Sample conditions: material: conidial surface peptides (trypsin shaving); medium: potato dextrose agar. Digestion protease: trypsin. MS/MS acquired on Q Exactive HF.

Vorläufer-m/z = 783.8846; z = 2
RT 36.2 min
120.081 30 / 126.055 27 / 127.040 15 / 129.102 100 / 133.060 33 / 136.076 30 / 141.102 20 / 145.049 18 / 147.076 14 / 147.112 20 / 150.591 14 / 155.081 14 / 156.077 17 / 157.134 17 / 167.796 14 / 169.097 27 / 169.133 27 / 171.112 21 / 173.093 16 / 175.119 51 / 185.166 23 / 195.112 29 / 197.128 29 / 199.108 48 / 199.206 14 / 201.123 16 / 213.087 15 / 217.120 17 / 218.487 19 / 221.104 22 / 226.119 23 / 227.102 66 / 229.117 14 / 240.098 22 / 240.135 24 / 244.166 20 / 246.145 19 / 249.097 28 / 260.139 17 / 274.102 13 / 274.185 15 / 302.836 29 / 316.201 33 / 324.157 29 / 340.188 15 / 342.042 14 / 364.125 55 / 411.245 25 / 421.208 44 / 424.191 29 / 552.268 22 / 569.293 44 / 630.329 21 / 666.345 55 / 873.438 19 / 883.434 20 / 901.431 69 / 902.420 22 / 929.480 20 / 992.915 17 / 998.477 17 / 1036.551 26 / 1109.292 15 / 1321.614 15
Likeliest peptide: KLENGETEPPPELN (medium)
Precursor neutral mass: 1565.755 Da
Ions assigned:
133.060: y(1)
229.117: y(2)-NH3
246.145: y(2)
552.268: y(5)-NH3
569.293: y(5)
666.345: y(6)
901.431: b(8)
998.477: b(9)
1321.614: b(12)